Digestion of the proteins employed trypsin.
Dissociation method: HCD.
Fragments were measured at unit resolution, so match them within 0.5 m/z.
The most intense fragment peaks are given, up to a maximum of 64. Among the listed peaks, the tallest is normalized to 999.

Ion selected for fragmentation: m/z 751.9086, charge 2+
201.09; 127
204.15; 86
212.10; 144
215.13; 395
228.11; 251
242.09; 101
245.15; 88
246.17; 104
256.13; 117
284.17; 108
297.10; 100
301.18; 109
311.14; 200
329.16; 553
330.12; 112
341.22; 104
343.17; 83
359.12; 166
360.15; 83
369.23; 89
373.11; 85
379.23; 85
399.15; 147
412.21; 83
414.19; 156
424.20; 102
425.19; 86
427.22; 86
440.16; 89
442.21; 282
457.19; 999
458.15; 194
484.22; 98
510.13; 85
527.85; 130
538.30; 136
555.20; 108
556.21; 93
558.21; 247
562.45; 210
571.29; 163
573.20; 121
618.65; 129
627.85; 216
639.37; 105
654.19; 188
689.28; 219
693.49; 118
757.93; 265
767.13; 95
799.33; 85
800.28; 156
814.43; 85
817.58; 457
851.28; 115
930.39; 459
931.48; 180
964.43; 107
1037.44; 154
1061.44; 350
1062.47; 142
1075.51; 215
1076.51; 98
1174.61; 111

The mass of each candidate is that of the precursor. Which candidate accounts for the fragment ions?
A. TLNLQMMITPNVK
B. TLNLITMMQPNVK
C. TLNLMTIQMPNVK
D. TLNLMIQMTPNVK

D - TLNLMIQMTPNVK. Matched b and y ions by option: 9 for A, 11 for B, 11 for C and 14 for D.

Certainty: 0.99
Explained peaks:
- y4, 457.19
- b3, 329.16
- y8, 930.39
- y7, 817.58
- b2, 215.13
- y9, 1061.44
- b4, 442.21
- y2-H2O, 228.11
- y5, 558.21
- y6, 689.28
- b3-H2O, 311.14
- y4+i, 458.15
- y8+i, 931.48
- a4, 414.19
- y7-NH3, 800.28
- y9+i, 1062.47
- b5, 573.20
- y10, 1174.61
- a3, 301.18
- b5-H2O, 555.20
- y2, 246.17
- b4-H2O, 424.20
- y4-NH3, 440.16
- b7, 814.43
- y7-H2O, 799.33
- y3, 360.15
- y3-NH3, 343.17